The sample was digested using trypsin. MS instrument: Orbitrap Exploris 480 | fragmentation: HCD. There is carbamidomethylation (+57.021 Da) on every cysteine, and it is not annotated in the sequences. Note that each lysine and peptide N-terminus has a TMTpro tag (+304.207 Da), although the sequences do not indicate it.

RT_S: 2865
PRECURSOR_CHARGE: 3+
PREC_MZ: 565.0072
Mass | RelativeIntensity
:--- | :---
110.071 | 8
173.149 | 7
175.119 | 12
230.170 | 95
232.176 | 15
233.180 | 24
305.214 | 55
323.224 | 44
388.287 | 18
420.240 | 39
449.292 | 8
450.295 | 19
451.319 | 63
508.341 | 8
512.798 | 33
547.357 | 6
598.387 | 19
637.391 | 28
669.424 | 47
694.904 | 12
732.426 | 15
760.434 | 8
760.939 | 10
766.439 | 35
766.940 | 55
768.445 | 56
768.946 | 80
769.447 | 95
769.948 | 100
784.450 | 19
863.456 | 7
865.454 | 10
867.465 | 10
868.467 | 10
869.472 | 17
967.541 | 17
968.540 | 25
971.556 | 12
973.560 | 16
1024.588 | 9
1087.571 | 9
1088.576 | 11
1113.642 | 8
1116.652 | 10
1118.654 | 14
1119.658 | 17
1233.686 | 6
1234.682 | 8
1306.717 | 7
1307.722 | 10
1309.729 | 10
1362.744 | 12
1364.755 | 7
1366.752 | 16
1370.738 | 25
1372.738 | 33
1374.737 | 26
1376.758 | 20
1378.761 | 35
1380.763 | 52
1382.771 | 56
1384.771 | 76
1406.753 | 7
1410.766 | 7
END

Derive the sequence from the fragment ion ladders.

Charge 3+ and m/z 565.0072 put the neutral mass of the precursor at 1692.000 Da.

Start at 19.018 (water plus a proton) and follow the y series from the C-terminus:
y1 451.319: +432.301 = K(+304.21)
y2 598.387: +147.068 = F
y3 669.424: +71.037 = A
y4 784.450: +115.026 = D
Difference between MH+ and the last y ion: 908.56 = an unread stretch

b fragments, read from the N-terminus, starting with one proton (1.007):
b1 420.240: +419.233 = D with the terminal +304.21
b ion 1024.588: +604.348 = an unread stretch
(MH+ - H2O) less the final b ion: 650.41 = an unread stretch

The complement of y 784.450 lies 489.32 from b 420.240: perhaps G + K(+304.21) (order unknown)

Combined: D[gap 489.32]DAFK. These steps give only the mass of each gap.

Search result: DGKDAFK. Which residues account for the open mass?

The gap of 489.32 is GK(tmtpro), calculated 489.324.
Whole peptide: calculated 1692.003 Da, measured 1692.000.

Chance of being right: 0.99
Labelled peaks: 451.32 y_1, 598.39 y_2, 669.42 y_3, 784.45 y_4, 637.39 y_6++, 420.24 b_1, 1024.59 b_4, 512.80 b_4++, 766.44 y_4-H2O, 305.21 whole tag